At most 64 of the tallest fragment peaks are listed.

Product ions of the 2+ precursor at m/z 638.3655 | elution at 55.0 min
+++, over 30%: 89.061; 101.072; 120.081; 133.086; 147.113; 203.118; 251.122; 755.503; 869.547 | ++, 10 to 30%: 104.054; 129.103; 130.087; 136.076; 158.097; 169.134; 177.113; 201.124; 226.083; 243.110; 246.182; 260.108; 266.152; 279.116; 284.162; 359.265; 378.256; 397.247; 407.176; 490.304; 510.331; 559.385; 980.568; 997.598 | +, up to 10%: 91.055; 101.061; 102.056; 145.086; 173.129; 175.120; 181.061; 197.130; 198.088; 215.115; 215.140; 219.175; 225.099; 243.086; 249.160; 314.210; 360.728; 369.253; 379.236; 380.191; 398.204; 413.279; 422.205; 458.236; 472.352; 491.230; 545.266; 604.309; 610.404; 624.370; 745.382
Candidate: FMQNPVSILVK [0.99]
Modified residues: none | Elemental formula: C59H98N14O15S | Monoisotopic mass: 1274.7057 Da | Error: +8.4 ppm | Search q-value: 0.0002 | Source protein: RNA helicase (ifdA, P90529) | Protein positions: 218-228 | Species: Dictyostelium discoideum
Assignments: imm Q 101.072, imm M 104.054, imm F 120.081, y1-H2O 129.103, y1-NH3 130.087, y1 147.113, internal-PV-CO 169.134, internal-SI-CO 173.129, internal-PV 197.130, internal-SI 201.124, internal-QN-CO 215.115, internal-QN 243.110, y2 246.182, a2 251.122, internal-MQ 260.108, internal-PVS-H2O 266.152, b2 279.116, internal-PVS 284.162, internal-SIL 314.210, y3 359.265, y7-H2O(2+) 369.253, y7(2+) 378.256, internal-PVSI 397.247, internal-NPVS 398.204, b3 407.176, internal-VSIL 413.279, y4 472.352, y9-H2O(2+) 490.304, internal-PVSIL 510.331, y5 559.385, y7 755.503, y8 869.547, y9-NH3 980.568, y9 997.598

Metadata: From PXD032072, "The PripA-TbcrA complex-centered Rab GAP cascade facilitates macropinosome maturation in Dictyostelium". The sample was taken from Dictyostelium discoideum. Digestion was done with trypsin. Acquired on Q Exactive with HCD.